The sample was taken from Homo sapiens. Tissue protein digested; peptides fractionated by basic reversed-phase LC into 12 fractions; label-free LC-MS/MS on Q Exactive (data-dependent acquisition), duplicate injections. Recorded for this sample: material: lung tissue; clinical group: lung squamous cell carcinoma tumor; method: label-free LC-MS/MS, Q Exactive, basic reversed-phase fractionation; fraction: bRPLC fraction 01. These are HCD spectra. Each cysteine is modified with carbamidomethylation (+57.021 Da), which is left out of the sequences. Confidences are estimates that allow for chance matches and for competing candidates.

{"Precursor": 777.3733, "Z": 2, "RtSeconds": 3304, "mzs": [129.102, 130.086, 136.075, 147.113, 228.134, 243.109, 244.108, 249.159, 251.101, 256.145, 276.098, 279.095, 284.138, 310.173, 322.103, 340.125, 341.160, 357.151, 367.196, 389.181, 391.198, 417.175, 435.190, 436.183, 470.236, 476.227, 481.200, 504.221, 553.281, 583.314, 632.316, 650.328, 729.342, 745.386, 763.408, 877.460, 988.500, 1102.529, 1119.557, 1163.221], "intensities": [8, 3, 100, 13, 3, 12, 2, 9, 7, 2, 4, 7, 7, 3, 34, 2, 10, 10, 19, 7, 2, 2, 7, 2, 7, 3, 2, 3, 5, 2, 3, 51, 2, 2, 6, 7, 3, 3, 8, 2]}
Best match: [Carbamyl]-DYINQNLPWGYK
Assignment confidence: very strong
Chemical formula: C72H100N18O21
Theoretical neutral mass: 1552.7310 Da
Bonds covered: 9 of 11
Organism: Homo sapiens
Observed mass: 1552.732 Da
Order not shown by the fragments: D1-Y2, N4-Q5
Interpreted peaks:
mz,ion
147.11,y1
310.17,y2
367.20,y3
553.28,y4
650.33,y5
763.41,y6
877.46,y7
1119.56,y9
322.10,b2
435.19,b3
129.10,y1-18
130.09,y1-17
988.50,y8-17
1102.53,y9-17
417.18,b3-18
228.13,int. IN
243.11,int. NQ
244.11,int. WG
256.15,int. PW-28
284.14,int. PW
341.16,int. PWG
357.15,int. NQN
391.20,int. YIN
470.24,int. INQN
504.22,int. PWGY
136.08,imm(Y)